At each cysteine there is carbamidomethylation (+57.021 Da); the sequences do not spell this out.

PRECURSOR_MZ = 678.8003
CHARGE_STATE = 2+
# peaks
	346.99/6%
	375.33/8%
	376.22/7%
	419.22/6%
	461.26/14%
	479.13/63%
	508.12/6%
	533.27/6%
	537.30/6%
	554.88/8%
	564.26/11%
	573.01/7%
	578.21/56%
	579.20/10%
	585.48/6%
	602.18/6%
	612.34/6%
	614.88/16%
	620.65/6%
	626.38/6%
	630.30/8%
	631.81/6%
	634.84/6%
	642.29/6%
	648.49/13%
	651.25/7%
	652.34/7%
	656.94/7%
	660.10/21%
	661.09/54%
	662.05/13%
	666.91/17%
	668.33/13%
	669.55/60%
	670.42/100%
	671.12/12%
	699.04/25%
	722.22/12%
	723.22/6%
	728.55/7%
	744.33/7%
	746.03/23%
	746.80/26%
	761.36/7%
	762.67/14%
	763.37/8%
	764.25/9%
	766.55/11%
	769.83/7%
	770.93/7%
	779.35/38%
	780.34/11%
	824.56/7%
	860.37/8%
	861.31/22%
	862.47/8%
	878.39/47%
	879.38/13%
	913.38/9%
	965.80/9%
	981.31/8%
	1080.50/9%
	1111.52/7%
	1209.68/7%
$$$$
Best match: YISDNSVVSDSGN, probability 98%
Elemental formula: C55H85N15O25 | Precursor error: +1.4 ppm | Backbone bonds with an ion: 3 of 12 | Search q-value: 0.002 | Protein match: Uncharacterized protein (KP509_01G068900, A0A8T2VMA7) | Protein positions: 105-117 | Organism: Ceratopteris richardii | Specificity: one end was not made by the enzyme | Order not fixed by the main ion series: Y1-D4, S6-V7, V8-N13
Peak identities: 578.21 (y6) | 764.25 (y8) | 878.39 (y9) | 779.35 (b7) | 461.26 (b4-H2O) | 761.36 (b7-H2O) | 652.34 (a6) | 479.13 (y5 or b4) | 861.31 (y9-NH3 or b8-NH3) | 1080.50 (b10 or y11) | 669.55 (parent-H2O(2+)) | 579.20 (y6 isotope) | 780.34 (b7 isotope) | 879.38 (y9 isotope)

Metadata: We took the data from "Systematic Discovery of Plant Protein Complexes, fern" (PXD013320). Organism(s): Ceratopteris richardii. The sample: run type: fraction series; material: frond extract; extract: native extract, size exclusion chromatography. Digestion was done with trypsin. Instrument of acquisition: Orbitrap Fusion. Fragment masses are of low resolution, good to about 0.5 m/z.